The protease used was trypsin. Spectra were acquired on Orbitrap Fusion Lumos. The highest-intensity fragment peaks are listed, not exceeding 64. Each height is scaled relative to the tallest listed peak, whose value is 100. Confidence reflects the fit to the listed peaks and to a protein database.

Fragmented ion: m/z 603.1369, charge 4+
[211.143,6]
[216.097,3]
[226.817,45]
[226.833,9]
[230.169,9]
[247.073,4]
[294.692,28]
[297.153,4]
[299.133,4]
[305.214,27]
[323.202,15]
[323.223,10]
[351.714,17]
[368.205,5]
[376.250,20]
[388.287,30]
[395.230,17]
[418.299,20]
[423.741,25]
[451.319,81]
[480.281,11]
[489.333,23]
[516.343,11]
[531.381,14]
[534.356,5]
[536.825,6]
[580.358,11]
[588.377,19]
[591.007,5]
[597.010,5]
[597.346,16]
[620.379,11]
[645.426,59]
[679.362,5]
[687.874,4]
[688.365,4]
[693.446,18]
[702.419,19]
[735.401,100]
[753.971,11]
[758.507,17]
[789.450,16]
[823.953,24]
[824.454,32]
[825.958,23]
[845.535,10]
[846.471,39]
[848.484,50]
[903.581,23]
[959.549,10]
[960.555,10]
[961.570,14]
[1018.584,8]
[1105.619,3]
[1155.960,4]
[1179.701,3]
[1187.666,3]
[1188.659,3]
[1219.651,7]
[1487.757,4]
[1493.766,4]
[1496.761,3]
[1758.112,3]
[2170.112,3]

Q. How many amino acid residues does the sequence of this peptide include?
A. 13 residues.

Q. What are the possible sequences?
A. [+304.2071]-LLNISQTK[+304.2071]PILEK[+304.2071] (99%)

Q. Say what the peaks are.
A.
- 305.214: tag ion
- 418.299: b1
- 451.319: y1
- 531.381: b2
- 580.358: y2
- 645.426: b3
- 693.446: y3
- 753.971: b8(2+)
- 758.507: b4
- 845.535: b5
- 903.581: y5
Probably mixed in: [+304.2071]-ALMDLLGSGGHK[+304.2071]/3 at m/z 603.02, with b2 489.333, y2 588.377, b3 620.379, y4 702.419, b4 735.401, y5 789.450, y6 846.471, b5 848.484, b6 961.570, b7 1018.584, b8 1105.619, y9 1187.666